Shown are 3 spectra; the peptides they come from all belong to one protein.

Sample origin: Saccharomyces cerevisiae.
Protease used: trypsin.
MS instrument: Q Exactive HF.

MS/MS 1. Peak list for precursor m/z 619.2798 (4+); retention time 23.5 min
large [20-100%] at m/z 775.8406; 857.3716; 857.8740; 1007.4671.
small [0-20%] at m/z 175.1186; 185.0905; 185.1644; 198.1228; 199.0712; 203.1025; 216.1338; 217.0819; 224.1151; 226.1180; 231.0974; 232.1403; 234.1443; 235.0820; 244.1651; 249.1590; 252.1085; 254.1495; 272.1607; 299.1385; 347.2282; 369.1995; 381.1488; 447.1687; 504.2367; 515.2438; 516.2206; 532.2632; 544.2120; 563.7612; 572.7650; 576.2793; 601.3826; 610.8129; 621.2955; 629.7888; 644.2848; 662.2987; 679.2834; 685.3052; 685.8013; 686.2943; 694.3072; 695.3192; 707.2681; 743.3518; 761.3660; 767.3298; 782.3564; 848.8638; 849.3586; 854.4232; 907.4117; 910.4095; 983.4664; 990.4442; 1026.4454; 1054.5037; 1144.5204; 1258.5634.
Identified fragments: y8 (1007.4671) | y12 2+ (775.8406) | y13 2+ 13C (857.8740) | y13 2+ (857.3716) | b2 (216.1338) | b6 (662.2987) | y8 2+ (504.2367) | y6 (782.3564) | b7 (761.3660) | y11 2+ (694.3072) | y3 (369.1995) | y1 (175.1186) | y4 (532.2632) | int(NH) (252.1085) | y2 (232.1403) | int(TE-CO) (203.1025) | y5 (695.3192) | y9 2+ (572.7650) | b6-H2O (644.2848) | y11-NH3 2+ (685.8013) | int(TE) (231.0974) | int(ES) (217.0819) | y10 2+ (629.7888) | y11-H2O 2+ (685.3052) | y7 (910.4095) | int(PQ) (226.1180) | y8-NH3 (990.4442) | b8-NH3 (907.4117) | y13-NH3 2+ 13C (849.3586) | int(YENH) (544.2120) | b19 3+ (767.3298) | b7-H2O (743.3518) | int(ES-H2O) (199.0712) | int(ENH) (381.1488) | y9-H2O 2+ (563.7612) | b2-H2O (198.1228) | y10 (1258.5634) | b5-H2O (515.2438) | y13-NH3 2+ (848.8638) | int(TESE) (447.1687) | y9 (1144.5204) | int(NH-CO) (224.1151)
Best match: SKTESEVYYENHPQSYYHGR
Est. probability: 99%

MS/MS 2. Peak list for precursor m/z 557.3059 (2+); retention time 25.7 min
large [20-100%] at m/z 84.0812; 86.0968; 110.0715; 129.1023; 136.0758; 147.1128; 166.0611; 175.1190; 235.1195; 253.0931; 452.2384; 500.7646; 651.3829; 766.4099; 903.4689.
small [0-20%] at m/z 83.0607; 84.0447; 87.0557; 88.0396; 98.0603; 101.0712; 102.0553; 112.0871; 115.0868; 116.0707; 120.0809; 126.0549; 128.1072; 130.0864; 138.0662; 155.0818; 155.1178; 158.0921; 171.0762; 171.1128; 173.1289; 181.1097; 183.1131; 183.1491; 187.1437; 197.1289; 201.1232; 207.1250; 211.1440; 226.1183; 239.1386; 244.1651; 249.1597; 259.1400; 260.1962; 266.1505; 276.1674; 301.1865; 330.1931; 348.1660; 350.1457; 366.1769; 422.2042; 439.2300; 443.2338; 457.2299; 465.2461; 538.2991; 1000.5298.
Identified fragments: immonium H (110.0715) | immonium L/I (86.0968) | y6 (766.4099) | y7 2+ (452.2384) | y5 (651.3829) | int(PH) (235.1195) | y1 (175.1190) | immonium Y (136.0758) | int(HD) (253.0931) | y7 (903.4689) | y8 2+ (500.7646) | y4 (538.2991) | a2 (183.1491) | b2 (211.1440) | y3 (439.2300) | int(PH-CO) (207.1250) | int(PHD) (350.1457) | int(HDI) (366.1769) | y3-NH3 (422.2042) | y1-NH3 (158.0921) | immonium R-NH3 (112.0871) | int(HDIV) (465.2461) | b3-H2O (330.1931) | y2-NH3 (259.1400) | y2 (276.1674) | immonium D (88.0396) | y7-H2O 2+ (443.2338) | y8 (1000.5298)
Best match: IPHDIVYTR
Est. probability: 99%

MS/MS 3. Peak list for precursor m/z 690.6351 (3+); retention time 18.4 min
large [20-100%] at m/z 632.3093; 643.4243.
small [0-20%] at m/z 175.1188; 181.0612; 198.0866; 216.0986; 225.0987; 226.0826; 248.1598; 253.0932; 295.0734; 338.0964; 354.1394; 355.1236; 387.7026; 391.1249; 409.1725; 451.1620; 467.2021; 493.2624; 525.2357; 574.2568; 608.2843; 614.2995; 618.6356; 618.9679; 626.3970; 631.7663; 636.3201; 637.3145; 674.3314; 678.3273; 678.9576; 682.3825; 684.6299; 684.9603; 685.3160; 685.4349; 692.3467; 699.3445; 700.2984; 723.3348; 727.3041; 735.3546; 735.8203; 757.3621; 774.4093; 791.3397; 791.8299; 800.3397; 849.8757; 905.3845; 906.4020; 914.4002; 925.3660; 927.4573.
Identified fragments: y12 2+ (735.8203) | y13 2+ (800.3397) | y1 (175.1188) | y11 2+ (700.2984) | precursor-NH3 3+ (684.9603) | y10 2+ (631.7663) | b3-NH3 (355.1236) | y9 2+ (574.2568) | y6 2+ (387.7026) | y14 2+ (849.8757) | y13-NH3 2+ (791.8299) | y15 2+ (914.4002) | b2-H2O (225.0987) | b7-NH3 (791.3397) | b2-NH3 (226.0826) | precursor-H2O 3+ (684.6299) | b3-H2O (354.1394) | y12-NH3 2+ (727.3041) | b8-H2O (905.3845) | y6-NH3 (757.3621)
Best match: QNEVEAHDEEDNNSQRR
Est. probability: 99%

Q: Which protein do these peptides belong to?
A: MAP-homologous protein 1 (MHP1, P43638).

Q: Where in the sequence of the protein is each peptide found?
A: SKTESEVYYENHPQSYYHGR (220-239), QNEVEAHDEEDNNSQRR (534-550), IPHDIVYTR (636-644).

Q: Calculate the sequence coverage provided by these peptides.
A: That is 46 of 1398 residues, so 3%.